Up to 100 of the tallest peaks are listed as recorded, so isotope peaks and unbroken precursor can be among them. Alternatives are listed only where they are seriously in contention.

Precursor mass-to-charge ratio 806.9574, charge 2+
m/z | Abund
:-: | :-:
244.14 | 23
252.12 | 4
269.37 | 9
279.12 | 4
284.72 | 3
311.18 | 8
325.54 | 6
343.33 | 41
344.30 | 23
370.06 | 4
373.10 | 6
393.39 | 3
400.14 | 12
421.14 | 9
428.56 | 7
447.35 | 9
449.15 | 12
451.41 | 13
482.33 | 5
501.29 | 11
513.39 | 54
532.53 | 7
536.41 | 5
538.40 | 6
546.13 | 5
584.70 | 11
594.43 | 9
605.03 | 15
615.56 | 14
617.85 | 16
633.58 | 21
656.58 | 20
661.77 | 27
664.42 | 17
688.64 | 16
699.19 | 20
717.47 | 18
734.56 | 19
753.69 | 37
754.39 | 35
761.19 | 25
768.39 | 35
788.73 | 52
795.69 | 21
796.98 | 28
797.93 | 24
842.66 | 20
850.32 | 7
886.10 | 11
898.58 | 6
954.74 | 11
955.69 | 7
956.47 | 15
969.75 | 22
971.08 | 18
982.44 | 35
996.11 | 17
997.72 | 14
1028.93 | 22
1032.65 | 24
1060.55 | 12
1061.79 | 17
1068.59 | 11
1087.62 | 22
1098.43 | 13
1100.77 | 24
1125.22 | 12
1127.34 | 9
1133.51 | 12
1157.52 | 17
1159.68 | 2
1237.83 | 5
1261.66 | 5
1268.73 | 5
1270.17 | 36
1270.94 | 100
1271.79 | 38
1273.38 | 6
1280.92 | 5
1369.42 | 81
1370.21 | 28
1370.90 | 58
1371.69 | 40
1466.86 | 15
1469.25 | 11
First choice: (carb)-ATAATVVLQAMGLVPK (confidence 0.50); alternatively something unlisted (confidence 0.50)
Precursor neutral mass: 1611.900 Da
Labelled peaks:
244.14  y2
343.33  y3
513.39  y5
956.47  y9
898.58  b9
969.75  b10
1100.77  b11
1270.94  b13
1466.86  b15
325.54  y3-H2O
1237.83  y12-H2O
269.37  b3-H2O
1271.79  b13 isotope

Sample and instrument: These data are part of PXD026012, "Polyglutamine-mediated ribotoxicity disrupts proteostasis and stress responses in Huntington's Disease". Species listed for the study: Homo sapiens and Mus musculus. The sample: method: CID, ion trap MS/MS peak list (MaxQuant). Protease used: trypsin. Fragment m/z values are accurate only to about 0.5.